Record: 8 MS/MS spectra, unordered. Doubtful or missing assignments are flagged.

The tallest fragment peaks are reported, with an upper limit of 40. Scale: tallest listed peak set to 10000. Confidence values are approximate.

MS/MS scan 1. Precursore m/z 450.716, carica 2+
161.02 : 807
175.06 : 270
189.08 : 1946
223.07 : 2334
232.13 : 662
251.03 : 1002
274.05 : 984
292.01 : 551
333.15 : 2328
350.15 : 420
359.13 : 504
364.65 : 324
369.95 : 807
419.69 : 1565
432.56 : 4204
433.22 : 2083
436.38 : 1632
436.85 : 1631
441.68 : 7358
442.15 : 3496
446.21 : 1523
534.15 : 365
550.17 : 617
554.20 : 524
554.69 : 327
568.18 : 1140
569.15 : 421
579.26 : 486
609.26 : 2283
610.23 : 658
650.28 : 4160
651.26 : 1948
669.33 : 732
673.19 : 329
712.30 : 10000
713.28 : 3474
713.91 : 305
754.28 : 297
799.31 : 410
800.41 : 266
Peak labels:
| m/z | ion |
|---|---|
| 175.06 | y1 +R |
| 232.13 | y2 +G |
| 333.15 | y3 +T |
| 446.21 | y4 +L |
| 609.26 | y5 +Y |
| 712.30 | y6 +C |
| 799.31 | y7 +S |
| 189.08 | b2 +TS |
| 292.01 | b3 +C |
| 568.18 | b5 +YL |
| 669.33 | b6 +T |
| 274.05 | b3-H2O |
| 550.17 | b5-H2O |
| 161.02 | a2 |
| 441.68 | precursor-H2O++ |
| 569.15 | b5 13C |
| 610.23 | y5 13C |
| 713.28 | y6 13C |
| 800.41 | y7 13C |
Peptide matches:
1. TSCYLTGR (confidence 0.90)

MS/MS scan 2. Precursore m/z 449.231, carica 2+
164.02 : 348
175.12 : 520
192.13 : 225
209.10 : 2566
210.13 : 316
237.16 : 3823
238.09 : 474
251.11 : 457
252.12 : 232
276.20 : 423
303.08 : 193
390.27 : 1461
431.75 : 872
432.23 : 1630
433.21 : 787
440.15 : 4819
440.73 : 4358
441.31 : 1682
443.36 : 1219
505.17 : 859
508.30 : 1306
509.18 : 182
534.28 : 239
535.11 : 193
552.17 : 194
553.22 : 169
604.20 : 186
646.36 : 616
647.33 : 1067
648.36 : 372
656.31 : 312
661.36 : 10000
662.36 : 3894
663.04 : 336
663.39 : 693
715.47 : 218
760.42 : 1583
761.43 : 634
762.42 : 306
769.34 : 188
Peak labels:
| m/z | ion |
|---|---|
| 175.12 | y1 +R |
| 390.27 | y4 +ASG |
| 505.17 | y5 +D |
| 661.36 | y7 +GV |
| 760.42 | y8 +V |
| 237.16 | b2 +HV |
| 508.30 | b5 +GVD |
| 276.20 | b3-H2O |
| 209.10 | a2 |
| 440.15 | precursor-H2O++ |
| 509.18 | b5 13C |
| 662.36 | y7 13C |
| 761.43 | y8 13C |
Peptide matches:
1. HVGVDASGR (confidence 0.99)

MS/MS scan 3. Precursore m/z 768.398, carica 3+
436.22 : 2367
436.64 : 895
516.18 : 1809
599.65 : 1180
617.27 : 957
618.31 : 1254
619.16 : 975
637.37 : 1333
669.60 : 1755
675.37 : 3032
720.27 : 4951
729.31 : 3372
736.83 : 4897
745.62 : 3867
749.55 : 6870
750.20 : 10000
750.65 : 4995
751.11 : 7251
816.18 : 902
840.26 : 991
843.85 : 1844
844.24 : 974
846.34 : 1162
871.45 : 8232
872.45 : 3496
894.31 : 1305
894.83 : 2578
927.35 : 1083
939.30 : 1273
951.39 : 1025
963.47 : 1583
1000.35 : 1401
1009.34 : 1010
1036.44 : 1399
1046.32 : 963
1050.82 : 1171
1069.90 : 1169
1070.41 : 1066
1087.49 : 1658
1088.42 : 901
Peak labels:
| m/z | ion |
|---|---|
| 745.62 | y8 |
| 1036.44 | y10 +QY |
| 894.83 | y16++ |
| 951.39 | y17++ +L |
| 1087.49 | y20++ +NAS |
| 871.45 | b8 |
| 436.22 | b8++ |
| 872.45 | b8 13C |
Peptide matches:
1. ENASLSIRKMHQYSAIIPSGT (confidence 0.90)

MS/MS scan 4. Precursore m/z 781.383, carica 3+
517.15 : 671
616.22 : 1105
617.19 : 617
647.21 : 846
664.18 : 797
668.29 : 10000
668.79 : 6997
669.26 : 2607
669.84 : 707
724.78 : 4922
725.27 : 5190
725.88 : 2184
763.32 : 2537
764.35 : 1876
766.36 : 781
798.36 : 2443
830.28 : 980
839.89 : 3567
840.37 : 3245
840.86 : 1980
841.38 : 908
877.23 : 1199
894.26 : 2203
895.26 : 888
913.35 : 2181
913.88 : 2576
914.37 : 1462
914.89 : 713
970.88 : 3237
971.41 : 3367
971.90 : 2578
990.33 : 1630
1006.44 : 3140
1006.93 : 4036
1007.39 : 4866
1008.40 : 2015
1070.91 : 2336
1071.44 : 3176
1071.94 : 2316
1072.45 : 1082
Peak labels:
| m/z | ion |
|---|---|
| 616.22 | y5 |
| 830.28 | y7 +LT |
| 668.29 | y12++ |
| 725.27 | y13++ +L |
| 839.89 | y15++ +MV |
| 913.88 | y16++ +F |
| 971.41 | y17++ +D |
| 1006.93 | y18++ +A |
| 1071.44 | y19++ +E |
| 517.15 | b5 |
| 664.18 | b6 +F |
| 894.26 | b8 +MV |
| 1007.39 | b9 +L |
| 647.21 | b6-NH3 |
| 990.33 | b9-NH3 |
| 895.26 | b8 13C |
| 1008.40 | b9 13C |
Peptide matches:
1. SNEADFMVLPLHSALTPEDQK (confidence 0.90)

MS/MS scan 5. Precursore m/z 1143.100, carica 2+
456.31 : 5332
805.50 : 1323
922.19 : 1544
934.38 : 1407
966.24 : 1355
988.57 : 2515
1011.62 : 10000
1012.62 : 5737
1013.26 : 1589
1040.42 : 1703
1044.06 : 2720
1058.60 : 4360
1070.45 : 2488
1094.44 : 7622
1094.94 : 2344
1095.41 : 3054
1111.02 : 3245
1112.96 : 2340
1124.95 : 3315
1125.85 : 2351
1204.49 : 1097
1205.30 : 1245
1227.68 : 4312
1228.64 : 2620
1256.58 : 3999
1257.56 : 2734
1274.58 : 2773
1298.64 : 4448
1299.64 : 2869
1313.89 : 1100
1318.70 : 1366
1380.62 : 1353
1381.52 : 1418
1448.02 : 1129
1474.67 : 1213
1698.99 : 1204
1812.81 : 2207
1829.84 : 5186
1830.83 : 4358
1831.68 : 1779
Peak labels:
| m/z | ion |
|---|---|
| 456.31 | y4 |
| 1011.62 | y9 |
| 1227.68 | y11 +SE |
| 1298.64 | y12 +A |
| 1058.60 | b10 |
| 1274.58 | b12 +SE |
| 1829.84 | b17 |
| 1040.42 | b10-H2O |
| 1256.58 | b12-H2O |
| 1812.81 | b17-NH3 |
| 1012.62 | y9 13C |
| 1228.64 | y11 13C |
| 1299.64 | y12 13C |
| 1830.83 | b17 13C |
Peptide matches:
1. TVLIDESTQASEPECLIPIVK (confidence 0.60)

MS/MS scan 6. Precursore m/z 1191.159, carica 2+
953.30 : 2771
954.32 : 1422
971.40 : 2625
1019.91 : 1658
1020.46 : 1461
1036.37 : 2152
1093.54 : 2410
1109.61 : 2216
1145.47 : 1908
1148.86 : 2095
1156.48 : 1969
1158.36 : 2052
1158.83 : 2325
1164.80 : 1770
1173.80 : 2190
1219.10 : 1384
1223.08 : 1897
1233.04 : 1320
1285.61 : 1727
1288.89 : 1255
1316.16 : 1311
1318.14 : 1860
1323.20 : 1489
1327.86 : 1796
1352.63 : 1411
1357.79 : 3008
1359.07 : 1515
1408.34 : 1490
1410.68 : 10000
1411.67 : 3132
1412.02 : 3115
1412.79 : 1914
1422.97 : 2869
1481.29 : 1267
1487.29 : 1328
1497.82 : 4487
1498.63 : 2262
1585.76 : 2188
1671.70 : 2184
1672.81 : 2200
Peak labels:
| m/z | ion |
|---|---|
| 1410.68 | y13 |
| 1497.82 | y14 +S |
| 1671.70 | y16 +SS |
| 971.40 | b9 |
| 953.30 | b9-H2O |
| 1411.67 | y13 13C |
| 1498.63 | y14 13C |
| 1672.81 | y16 13C |
Peptide matches:
1. SFFTNLSSSPISNLVFLLAVPK (confidence 0.60)

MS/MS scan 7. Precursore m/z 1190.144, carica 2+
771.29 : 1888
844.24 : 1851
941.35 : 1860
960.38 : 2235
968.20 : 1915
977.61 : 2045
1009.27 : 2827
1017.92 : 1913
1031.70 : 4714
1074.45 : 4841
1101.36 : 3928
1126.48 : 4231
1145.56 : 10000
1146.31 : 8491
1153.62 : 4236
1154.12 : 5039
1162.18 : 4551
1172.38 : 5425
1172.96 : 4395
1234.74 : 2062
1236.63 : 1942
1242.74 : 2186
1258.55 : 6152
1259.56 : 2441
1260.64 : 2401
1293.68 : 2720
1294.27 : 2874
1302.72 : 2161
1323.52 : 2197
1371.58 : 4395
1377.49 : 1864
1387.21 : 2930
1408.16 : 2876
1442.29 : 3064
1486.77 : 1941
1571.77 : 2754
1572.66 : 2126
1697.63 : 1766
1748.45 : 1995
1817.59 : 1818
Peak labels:
| m/z | ion |
|---|---|
| 1074.45 | y10 |
| 1145.56 | y11 +A |
| 1258.55 | y12 +L |
| 1371.58 | y13 +I |
| 1571.77 | y15 +SL |
| 941.35 | y9-H2O |
| 1259.56 | y12 13C |
| 1572.66 | y15 13C |
Peptide matches:
1. NAFISQFSLILADDSIVTSLPK (confidence 0.90)

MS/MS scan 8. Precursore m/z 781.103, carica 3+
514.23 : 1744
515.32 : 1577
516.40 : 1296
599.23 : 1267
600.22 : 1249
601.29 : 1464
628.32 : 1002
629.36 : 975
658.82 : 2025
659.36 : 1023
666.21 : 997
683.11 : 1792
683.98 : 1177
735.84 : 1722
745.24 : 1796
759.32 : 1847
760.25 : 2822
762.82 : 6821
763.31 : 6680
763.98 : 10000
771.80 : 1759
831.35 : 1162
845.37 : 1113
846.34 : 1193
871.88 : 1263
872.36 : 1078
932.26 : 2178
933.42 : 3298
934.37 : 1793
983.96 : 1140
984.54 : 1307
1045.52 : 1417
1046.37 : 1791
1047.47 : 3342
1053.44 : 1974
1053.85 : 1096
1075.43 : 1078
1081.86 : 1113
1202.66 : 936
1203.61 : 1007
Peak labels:
| m/z | ion |
|---|---|
| 601.29 | y5 |
| 871.88 | y16++ |
| 599.23 | b5 |
| 983.96 | b18++ |
Peptide matches:
1. TWVIVPMNNSVIIASDLLTVR (confidence 0.60)

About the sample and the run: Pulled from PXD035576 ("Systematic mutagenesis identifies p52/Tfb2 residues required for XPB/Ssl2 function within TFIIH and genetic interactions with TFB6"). This one is from Saccharomyces cerevisiae. The study tests which residues of the TFIIH subunit Tfb2 (p52) HubA domain are needed to hold the translocase Ssl2 (XPB) in TFIIH, using systematic mutagenesis in budding yeast lacking or carrying TFB6. Protein cleavage by trypsin. Note that the instrument was Orbitrap Eclipse. Fragment m/z values are accurate only to about 0.5.